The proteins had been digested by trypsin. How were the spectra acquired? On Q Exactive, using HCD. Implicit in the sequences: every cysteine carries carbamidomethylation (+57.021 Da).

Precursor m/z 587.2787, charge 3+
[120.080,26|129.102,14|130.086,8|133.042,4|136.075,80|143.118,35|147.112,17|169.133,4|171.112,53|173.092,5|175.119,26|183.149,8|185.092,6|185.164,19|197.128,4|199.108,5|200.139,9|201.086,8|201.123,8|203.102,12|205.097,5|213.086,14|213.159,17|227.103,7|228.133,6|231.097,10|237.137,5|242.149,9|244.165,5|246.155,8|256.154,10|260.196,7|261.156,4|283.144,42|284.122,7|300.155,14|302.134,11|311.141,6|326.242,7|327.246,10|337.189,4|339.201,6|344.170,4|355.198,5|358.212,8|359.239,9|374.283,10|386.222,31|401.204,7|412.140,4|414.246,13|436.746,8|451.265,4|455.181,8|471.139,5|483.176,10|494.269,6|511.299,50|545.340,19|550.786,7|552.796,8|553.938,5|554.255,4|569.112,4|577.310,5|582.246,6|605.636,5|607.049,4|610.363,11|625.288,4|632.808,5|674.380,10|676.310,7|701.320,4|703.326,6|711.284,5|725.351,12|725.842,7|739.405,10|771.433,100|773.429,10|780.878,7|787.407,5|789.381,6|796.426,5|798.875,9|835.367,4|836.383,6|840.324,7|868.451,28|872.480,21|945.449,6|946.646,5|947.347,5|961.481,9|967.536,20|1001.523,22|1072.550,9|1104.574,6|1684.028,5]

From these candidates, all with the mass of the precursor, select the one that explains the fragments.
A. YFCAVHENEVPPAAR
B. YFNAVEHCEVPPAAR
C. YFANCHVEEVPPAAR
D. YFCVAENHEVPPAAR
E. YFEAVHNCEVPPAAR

Answer: C
b and y ions matched: 10 for A, 11 for B, 15 for C, 10 for D and 10 for E.

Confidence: 99%
Matched peaks:
| m/z | ion |
|---|---|
| 120.080 | immonium F |
| 133.042 | immonium C(cam) |
| 136.075 | immonium Y |
| 175.119 | y1+ |
| 246.155 | y2+ |
| 256.154 | y5++ |
| 283.144 | a2+ |
| 311.141 | b2+ |
| 337.189 | int(PPAA) |
| 412.140 | int(NCH) |
| 414.246 | y4+ |
| 483.176 | int(ANCH) |
| 494.269 | y5-NH3+ |
| 511.299 | y5+ |
| 552.796 | y10++ |
| 610.363 | y6+ |
| 632.808 | y11++ |
| 725.351 | y13++ |
| 739.405 | y7+ |
| 798.875 | y14++ |
| 868.451 | y8+ |
| 967.536 | y9+ |
| 1104.574 | y10+ |